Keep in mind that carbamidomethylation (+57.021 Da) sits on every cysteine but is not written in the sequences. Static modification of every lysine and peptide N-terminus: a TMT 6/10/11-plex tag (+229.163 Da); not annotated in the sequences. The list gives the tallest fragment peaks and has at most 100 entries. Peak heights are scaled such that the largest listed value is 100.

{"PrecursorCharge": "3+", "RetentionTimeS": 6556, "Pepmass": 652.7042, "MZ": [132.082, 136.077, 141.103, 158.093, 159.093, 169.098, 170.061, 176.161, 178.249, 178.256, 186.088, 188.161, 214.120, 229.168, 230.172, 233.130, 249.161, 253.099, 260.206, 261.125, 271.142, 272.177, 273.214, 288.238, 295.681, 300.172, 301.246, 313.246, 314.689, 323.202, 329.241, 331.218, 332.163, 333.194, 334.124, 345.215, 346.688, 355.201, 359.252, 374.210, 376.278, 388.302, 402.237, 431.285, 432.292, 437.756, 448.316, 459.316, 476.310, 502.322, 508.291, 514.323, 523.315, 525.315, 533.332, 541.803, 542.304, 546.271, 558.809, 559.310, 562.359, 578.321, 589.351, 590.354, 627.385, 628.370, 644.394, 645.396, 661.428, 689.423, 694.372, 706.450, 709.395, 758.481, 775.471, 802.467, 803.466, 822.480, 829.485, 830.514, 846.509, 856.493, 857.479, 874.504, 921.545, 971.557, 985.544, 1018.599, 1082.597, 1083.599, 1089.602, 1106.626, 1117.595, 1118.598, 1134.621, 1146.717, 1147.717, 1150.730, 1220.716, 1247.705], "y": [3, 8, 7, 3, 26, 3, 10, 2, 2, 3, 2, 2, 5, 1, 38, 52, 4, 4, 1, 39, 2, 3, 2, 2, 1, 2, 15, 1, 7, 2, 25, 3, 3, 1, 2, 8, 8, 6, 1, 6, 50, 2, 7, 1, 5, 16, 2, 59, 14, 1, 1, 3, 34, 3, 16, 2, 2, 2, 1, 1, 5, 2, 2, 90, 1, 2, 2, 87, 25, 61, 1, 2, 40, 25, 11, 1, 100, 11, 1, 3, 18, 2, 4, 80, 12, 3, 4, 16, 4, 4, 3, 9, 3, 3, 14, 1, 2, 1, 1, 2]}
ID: VFGGVNAPYIWM(+15.99)K
Probability correct: 0.99
PTMs: oxidation on M12
Chemical formula: C88[13C]8H144N18[15N]2O21S
Precursor error: +8.3 ppm
Intensity explained: 89%
Bonds covered: 12 of 12
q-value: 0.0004
Protein's organism: Desulfitobacterium hafniense
Neutral mass: 1955.091 Da
Fragment assignments: 376.278 is y1 | 523.315 is y2 | 709.395 is y3 | 355.201 is y3++ | 822.480 is y4 | 985.544 is y5 | 1082.597 is y6 | 541.803 is y6++ | 329.241 is b1 | 476.310 is b2 | 533.332 is b3 | 590.354 is b4 | 689.423 is b5 | 803.466 is b6 | 874.504 is b7 | 971.557 is b8 | 1134.621 is b9 | 1247.705 is b10 | 359.252 is y1-NH3 | 459.316 is y2-CH4SO | 645.396 is y3-CH4SO | 323.202 is y3-CH4SO++ | 346.688 is y3-NH3++ | 758.481 is y4-CH4SO | 921.545 is y5-CH4SO | 1018.599 is y6-CH4SO | 856.493 is b7-H2O | 857.479 is b7-NH3 | 1117.595 is b9-NH3 | 301.246 is a1 | 448.316 is a2 | 562.359 is a4 | 661.428 is a5 | 775.471 is a6 | 846.509 is a7 | 1106.626 is a9 | 141.103 is internal-AP-CO | 158.093 is internal-NA-CO | 169.098 is internal-AP | 186.088 is internal-NA | 214.120 is internal-VN | 233.130 is internal-PY-CO | 261.125 is internal-PY | 271.142 is internal-GVN | 272.177 is internal-IW-CO | 300.172 is internal-IW | 332.163 is internal-APY | 334.124 is internal-WM(+15.99) | 374.210 is internal-PYI | 136.077 is imm Y | 159.093 is imm W | 230.172 is cleaved tag | 542.304 is y6++ isotope | 1083.599 is y6 isotope | 1118.598 is b9-NH3 isotope

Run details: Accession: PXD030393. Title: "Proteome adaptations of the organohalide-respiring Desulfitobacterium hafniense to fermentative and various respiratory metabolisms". The biological material was derived from Desulfitobacterium hafniense DCB-2. Conditions of this sample: strain: DCB-2; material: cells; extract: OFF-Gel peptide fraction; fraction: 12. Enzymatic digestion was performed using trypsin. Instrument and fragmentation method: Orbitrap Fusion Lumos, HCD.